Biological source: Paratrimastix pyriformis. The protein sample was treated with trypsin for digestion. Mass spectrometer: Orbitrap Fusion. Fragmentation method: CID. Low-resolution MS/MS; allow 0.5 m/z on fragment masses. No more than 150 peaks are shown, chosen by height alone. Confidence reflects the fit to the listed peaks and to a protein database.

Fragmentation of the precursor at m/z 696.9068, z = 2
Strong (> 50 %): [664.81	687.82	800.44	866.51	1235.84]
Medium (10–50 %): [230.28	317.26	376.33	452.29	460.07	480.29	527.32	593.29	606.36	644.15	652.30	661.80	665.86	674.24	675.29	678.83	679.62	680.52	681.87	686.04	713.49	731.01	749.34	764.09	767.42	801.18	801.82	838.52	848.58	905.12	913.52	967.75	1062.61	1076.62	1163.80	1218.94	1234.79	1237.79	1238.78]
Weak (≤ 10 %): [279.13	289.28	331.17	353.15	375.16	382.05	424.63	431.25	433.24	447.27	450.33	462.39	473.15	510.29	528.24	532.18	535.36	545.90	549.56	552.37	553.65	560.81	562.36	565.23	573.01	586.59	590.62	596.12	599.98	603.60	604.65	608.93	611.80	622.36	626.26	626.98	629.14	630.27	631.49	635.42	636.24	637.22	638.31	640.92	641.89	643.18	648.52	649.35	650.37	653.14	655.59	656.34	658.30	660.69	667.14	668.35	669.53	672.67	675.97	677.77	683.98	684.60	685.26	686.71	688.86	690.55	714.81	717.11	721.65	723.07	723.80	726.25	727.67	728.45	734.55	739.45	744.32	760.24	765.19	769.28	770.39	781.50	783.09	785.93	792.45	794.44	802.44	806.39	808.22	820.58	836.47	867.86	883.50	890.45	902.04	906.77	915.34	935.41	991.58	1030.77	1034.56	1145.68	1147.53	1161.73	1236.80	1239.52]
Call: [TMT6plex]-SYISSVPVVGR
Chance of being right: 99%
Modifications: a TMT 6/10/11-plex tag on the N-terminus
Matched intensity: 36%
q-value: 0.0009
From protein: Plant auxin-responsive GH3 (PAPYR_1798, A0ABQ8UVT7)
Taxon: Paratrimastix pyriformis
Precursor neutral mass: 1391.799 Da
Cleavage: one end was not made by the enzyme
Identified fragments: 331.17 is y3; 527.32 is y5; 626.26 is y6; 713.49 is y7; 800.44 is y8; 913.52 is y9; 1076.62 is y10; 317.26 is b1; 480.29 is b2; 593.29 is b3; 680.52 is b4; 767.42 is b5; 866.51 is b6; 1062.61 is b8; 1161.73 is b9; 510.29 is y5-17; 749.34 is b5-18; 289.28 is a1; 452.29 is a2; 652.30 is a4; 838.52 is a6; 687.82 is parent-18^2+; 528.24 is y5 isotope